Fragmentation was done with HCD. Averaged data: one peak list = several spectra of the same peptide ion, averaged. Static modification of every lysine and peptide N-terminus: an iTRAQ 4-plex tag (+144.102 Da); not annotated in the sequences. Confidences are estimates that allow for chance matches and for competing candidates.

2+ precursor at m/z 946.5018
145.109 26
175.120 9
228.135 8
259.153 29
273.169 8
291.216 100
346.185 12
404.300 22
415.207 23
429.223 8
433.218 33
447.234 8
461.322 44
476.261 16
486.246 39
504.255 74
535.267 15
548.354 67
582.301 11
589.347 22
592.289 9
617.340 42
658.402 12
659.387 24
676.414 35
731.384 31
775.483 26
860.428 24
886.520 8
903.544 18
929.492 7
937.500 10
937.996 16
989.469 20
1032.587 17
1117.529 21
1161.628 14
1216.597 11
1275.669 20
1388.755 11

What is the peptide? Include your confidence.
1) NSSALNEEQVQSGIK (0.99)

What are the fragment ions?
y1 = 291.22, b4 = 504.26, y4 = 548.35, y3 = 461.32, b5 = 617.34, b4-H2O = 486.25, y5 = 676.41, b3 = 433.22, b6 = 731.38, b1 = 259.15, y6 = 775.48, cleaved tag = 145.11, y5-NH3 = 659.39, b7 = 860.43, b3-H2O = 415.21, a5 = 589.35, y2 = 404.30, b9 = 1117.53, y10 = 1275.67, b8 = 989.47, y7 = 903.54, y8 = 1032.59, a4 = 476.26, p-NH3++ = 938.00, y9 = 1161.63, b2 = 346.19, y5-H2O = 658.40, y11 = 1388.76, b10 = 1216.60, p-H2O++ = 937.50, int(LN) = 228.14, y7-NH3 = 886.52

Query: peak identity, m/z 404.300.
That's y2 at m/z 404.300, in other words the last 2 residues (IK), charge 1+.